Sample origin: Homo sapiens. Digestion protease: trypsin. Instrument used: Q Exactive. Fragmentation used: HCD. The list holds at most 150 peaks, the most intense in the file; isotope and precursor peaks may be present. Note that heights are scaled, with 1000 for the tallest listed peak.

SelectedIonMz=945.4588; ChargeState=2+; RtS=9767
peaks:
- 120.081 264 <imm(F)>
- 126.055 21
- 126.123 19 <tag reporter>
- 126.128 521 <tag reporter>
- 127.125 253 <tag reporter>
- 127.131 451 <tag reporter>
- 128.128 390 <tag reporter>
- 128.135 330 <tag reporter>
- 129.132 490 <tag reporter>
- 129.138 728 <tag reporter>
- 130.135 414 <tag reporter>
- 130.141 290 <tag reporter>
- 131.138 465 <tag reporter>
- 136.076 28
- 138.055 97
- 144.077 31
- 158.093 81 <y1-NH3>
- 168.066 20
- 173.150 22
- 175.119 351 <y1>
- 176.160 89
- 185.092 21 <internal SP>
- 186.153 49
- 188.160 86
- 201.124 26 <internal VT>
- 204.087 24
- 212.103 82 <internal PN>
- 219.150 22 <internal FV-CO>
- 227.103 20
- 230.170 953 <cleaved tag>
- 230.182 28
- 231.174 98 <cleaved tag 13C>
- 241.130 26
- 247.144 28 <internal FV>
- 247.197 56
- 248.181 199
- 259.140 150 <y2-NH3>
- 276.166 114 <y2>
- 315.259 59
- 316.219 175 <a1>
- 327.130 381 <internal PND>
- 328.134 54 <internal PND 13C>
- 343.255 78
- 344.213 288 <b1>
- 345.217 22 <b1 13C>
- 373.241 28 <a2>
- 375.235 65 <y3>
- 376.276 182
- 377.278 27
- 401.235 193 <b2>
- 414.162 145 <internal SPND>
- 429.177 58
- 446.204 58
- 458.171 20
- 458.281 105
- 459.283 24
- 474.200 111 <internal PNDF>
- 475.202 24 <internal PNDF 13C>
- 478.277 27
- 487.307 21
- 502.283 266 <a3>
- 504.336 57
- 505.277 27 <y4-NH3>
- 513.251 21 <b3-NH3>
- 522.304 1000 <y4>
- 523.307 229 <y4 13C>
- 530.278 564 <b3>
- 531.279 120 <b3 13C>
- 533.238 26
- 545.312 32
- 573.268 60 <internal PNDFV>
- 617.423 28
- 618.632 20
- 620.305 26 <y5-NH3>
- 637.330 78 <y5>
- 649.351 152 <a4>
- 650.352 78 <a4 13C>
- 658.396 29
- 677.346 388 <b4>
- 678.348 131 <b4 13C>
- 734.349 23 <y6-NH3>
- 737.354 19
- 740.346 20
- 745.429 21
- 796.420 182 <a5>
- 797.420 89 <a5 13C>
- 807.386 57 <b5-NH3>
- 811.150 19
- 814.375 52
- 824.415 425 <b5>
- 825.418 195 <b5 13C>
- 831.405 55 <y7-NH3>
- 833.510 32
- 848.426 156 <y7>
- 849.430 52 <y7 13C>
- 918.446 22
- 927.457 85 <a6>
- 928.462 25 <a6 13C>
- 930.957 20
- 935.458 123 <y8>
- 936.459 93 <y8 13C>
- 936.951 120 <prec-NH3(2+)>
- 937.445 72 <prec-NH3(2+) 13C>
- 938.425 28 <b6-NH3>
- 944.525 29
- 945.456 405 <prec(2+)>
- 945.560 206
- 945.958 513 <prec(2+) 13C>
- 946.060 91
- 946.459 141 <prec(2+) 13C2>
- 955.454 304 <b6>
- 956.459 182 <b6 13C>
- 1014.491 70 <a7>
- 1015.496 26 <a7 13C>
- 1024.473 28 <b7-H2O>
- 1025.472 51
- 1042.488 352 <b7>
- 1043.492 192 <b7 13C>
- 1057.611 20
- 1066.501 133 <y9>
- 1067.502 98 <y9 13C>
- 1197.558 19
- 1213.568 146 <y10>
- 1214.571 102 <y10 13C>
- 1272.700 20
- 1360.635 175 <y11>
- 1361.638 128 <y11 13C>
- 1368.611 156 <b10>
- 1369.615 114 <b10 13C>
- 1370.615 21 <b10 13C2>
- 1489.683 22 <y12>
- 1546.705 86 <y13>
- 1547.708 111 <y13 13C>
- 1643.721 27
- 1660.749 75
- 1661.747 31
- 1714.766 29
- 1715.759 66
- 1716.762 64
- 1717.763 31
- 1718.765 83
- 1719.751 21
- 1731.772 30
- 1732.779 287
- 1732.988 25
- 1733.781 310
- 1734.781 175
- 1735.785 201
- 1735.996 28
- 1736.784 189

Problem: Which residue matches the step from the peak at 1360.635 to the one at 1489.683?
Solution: Gap of 129.048 observed, consistent with residue mass 129.043 for glutamate (E).

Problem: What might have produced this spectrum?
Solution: (+229.16)-NGEFFMSPNDFVTR [confident]
Likely interfering peptide: (+229.16)-IDSLSAQLSQLQK(+229.16) (2+, m/z 945.06): 376.276 y1, 458.281 b2, 504.336 y2, 545.312 b3, 617.423 y3, 658.396 b4, 745.429 b5, 944.525 b7, 1057.611 b8, 1272.700 b10